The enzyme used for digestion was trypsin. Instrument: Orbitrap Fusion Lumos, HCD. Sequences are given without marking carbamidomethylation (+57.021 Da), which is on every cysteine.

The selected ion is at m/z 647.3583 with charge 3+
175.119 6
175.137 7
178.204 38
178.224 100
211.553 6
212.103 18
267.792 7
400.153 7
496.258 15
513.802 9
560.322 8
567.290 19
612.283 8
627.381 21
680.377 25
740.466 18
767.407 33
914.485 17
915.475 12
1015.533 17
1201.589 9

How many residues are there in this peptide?
17 residues long.

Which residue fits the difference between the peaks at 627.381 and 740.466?
Here the gap is 113.085, a match for leucine or isoleucine (L/I) with its residue mass of 113.084.

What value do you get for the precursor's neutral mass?
Mass (neutral) 1939.053 Da, computed as (m/z − 1.00728) × 3.

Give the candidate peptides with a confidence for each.
K(gg)SLALLGQTFSLASSFR
Estimated probability: 99%
Other contenders: none

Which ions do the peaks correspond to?
767.407 y7, 680.377 y6, 627.381 b5, 567.290 y5, 740.466 b6, 914.485 y8, 1015.533 y9, 496.258 y4, 513.802 b9++, 175.119 y1

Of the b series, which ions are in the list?
b5, b6 and b9.

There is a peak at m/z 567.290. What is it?
The ion observed at m/z 567.290 is y5. It represents the last 5 residues (ASSFR), charge 1+.

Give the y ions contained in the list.
y1, y4, y5, y6, y7, y8 and y9.